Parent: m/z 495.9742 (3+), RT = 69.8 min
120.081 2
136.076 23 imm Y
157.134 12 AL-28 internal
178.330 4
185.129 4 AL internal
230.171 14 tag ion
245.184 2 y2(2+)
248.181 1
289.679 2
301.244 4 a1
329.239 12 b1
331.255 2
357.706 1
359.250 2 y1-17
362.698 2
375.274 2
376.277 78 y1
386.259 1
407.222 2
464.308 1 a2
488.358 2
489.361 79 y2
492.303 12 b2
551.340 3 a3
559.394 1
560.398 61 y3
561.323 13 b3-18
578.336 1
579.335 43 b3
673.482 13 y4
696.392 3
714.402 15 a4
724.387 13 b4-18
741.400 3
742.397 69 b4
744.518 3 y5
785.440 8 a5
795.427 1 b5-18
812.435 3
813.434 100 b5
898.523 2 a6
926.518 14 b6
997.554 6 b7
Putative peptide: [TMT6plex]-VYSYALALK[TMT6plex] (prob. 99%)
Molecular formula: C66[13C]8H118N12[15N]2O17
Calculated mass: 1484.9008 Da
Matched intensity: 95%
Backbone bonds with an ion: 8 of 8
Source protein: ADP-sugar pyrophosphatase (NUDT5, Q9UKK9)
Position in protein: 197-205
Taxon: Homo sapiens
Observed mass: 1484.901 Da

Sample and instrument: The sample derives from Homo sapiens. Experimental condition: material: cultured cells. enzyme=trypsin. Mass spectrometer: Orbitrap Fusion Lumos. Fragmentation method: HCD.